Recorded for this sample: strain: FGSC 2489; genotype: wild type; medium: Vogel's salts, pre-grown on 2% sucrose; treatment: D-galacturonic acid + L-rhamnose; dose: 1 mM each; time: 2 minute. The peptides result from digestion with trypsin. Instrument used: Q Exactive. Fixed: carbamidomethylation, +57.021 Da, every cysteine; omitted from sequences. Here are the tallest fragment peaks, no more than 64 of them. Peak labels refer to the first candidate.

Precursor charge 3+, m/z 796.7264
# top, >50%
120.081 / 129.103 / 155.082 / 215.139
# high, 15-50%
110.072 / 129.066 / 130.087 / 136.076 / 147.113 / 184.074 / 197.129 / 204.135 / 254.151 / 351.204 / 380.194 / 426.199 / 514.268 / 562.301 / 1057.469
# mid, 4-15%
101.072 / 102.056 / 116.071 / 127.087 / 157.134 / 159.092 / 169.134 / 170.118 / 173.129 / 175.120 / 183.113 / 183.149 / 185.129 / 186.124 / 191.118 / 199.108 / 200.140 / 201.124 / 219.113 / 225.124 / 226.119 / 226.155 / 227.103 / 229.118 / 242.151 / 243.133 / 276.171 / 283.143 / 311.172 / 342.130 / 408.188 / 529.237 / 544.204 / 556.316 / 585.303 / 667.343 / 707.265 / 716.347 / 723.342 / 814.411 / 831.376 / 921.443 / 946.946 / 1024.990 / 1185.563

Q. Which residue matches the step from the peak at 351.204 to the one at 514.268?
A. Measured gap 163.064 versus residue mass 163.063: a match to tyrosine (Y).

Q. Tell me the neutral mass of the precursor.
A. 2387.157 Da, calculated as (m/z − 1.00728) × 3.

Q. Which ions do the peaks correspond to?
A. y1 +K = 147.113; y2 +G = 204.135; y3 +F = 351.204; y4 +Y = 514.268; y5 +A = 585.303; y6 +M = 716.347; y7 +D = 831.376; y9 +PE = 1057.469; y9²⁺ = 529.237; y10 +K = 1185.563; y16²⁺ = 946.946; y18²⁺ +GV = 1024.990; b2 +EI = 243.133; y1-H2O = 129.103; y1-NH3 = 130.087; y2-H2O = 186.124; b2-H2O = 225.124; a1 = 102.056; a2 = 215.139; PG-CO internal = 127.087; PG internal = 155.082; PE-CO internal = 199.108; DL-CO internal = 201.124; KP internal = 226.155; PE internal = 227.103; DL internal = 229.118; LQ internal = 242.151; PGV internal = 254.151; FK internal = 276.171; PGVG internal = 311.172; PED internal = 342.130; PGVGD internal = 426.199; PEDMA internal = 544.204; immonium Q = 101.072; immonium F = 120.081; immonium Y = 136.076

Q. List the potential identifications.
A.
* EIPGVGDLQFFKPEDMAYFGK (secure, 99%)

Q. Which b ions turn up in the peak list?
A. b2.

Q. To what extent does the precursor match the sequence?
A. Calculated m/z: 796.7242; error: +2.8 ppm.